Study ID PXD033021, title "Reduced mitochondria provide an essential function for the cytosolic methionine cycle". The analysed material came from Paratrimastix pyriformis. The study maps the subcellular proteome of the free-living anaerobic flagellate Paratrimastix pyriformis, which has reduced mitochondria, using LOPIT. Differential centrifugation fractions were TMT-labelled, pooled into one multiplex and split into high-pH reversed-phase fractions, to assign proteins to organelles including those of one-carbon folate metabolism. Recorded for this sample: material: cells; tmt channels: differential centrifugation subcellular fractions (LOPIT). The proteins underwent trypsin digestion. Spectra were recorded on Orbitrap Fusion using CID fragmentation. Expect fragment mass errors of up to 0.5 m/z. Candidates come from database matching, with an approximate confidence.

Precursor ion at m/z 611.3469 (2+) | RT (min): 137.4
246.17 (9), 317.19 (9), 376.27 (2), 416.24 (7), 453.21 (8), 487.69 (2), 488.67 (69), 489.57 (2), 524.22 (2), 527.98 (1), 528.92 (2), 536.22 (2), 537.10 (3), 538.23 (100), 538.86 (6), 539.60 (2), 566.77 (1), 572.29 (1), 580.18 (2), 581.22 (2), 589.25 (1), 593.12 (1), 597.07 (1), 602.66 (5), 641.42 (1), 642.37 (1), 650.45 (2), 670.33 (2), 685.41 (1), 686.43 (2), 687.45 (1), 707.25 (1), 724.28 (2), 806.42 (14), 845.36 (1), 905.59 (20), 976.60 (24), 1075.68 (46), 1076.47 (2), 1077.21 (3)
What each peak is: 246.17 = y(2) | 317.19 = y(3) | 416.24 = y(4) | 650.45 = b(3) | 806.42 = b(5) | 905.59 = b(6) | 976.60 = b(7) | 1075.68 = b(8)
Candidate peptides:
* [TMT6plex]-FC[Carbamidomethyl]IGVVAVQ: 99%
Elemental formula: C53[13C]4H93N12[15N]O14S | Calculated mass: 1220.6790 Da | Error: +0.2 ppm | Explained intensity: 36% | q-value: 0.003 | Observed mass: 1220.679 Da | Specificity: one end was not made by the enzyme | Order not fixed by the main ion series: F1-I3, G4-V5